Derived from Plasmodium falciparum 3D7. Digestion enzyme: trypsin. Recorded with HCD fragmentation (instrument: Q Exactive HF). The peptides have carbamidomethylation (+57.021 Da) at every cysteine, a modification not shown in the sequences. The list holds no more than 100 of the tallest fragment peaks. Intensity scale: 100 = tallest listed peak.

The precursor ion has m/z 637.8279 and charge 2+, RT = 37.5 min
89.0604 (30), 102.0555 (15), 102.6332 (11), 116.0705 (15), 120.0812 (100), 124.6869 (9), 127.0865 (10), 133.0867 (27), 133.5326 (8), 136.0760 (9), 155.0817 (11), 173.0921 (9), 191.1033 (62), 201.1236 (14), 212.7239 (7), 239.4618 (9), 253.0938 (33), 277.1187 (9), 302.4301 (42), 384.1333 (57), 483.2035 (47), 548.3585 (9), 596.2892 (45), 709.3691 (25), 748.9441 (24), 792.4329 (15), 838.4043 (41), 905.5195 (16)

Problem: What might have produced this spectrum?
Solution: DHMVLLEFVTA (99%)

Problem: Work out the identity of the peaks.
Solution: 102.0555 imm. E | 120.0812 imm. F | 173.0921 y2-H2O | 191.1033 y2 | 201.1236 VT internal | 253.0938 b2 | 277.1187 EF internal | 384.1333 b3 | 483.2035 b4 | 596.2892 b5 | 709.3691 b6 | 838.4043 b7

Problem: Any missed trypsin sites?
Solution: None present.